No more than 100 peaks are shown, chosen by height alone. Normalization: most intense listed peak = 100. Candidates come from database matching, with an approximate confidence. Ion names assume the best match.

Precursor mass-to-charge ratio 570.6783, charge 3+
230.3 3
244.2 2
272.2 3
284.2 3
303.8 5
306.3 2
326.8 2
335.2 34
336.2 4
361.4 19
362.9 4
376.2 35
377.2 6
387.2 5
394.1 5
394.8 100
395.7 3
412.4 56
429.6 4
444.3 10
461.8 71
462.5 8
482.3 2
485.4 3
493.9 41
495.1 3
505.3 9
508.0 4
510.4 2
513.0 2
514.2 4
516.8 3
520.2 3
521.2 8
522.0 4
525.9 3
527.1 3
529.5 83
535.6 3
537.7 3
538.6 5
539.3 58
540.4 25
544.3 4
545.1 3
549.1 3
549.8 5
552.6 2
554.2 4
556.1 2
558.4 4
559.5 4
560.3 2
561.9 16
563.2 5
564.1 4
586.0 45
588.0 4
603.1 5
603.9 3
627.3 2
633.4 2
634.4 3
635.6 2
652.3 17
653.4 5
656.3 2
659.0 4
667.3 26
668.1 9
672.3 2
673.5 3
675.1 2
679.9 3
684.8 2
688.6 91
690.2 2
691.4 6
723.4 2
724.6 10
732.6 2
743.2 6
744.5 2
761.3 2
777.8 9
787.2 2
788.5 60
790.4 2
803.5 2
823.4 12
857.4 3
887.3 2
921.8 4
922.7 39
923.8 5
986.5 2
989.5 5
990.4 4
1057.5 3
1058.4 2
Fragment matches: 376.2 y1 | 377.2 y1 isotope | 394.8 y5²⁺ | 412.4 b7²⁺ | 444.3 y6²⁺ | 461.8 b8²⁺ | 493.9 y7²⁺ | 505.3 y2 | 539.3 b10²⁺ | 691.4 y4 | 724.6 b6 | 788.5 y5 | 823.4 b7 | 922.7 b8 | 923.8 b8 isotope | 986.5 y7
Possible peptides:
1) [TMT6plex]-AAAAPIVVPGEEK[TMT6plex] [secure]
PTMs: a TMT 6/10/11-plex tag on the N-terminus and a TMT 6/10/11-plex tag on K13 | Share of listed intensity explained: 46% | Bonds covered: 7 of 12 | Protein's organism: Paratrimastix pyriformis | Measured neutral mass: 1709.013 Da

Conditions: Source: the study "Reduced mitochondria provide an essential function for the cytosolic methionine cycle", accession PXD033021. The sample material stems from Paratrimastix pyriformis. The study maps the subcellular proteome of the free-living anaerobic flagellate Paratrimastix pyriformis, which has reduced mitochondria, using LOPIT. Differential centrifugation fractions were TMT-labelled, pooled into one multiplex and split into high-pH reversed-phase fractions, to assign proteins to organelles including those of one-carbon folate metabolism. Experimental condition: material: cells; tmt channels: differential centrifugation subcellular fractions (LOPIT). Peptides were generated by digestion with trypsin. Which instrument and fragmentation? Orbitrap Fusion and CID. Fragment tolerance: 0.5 m/z.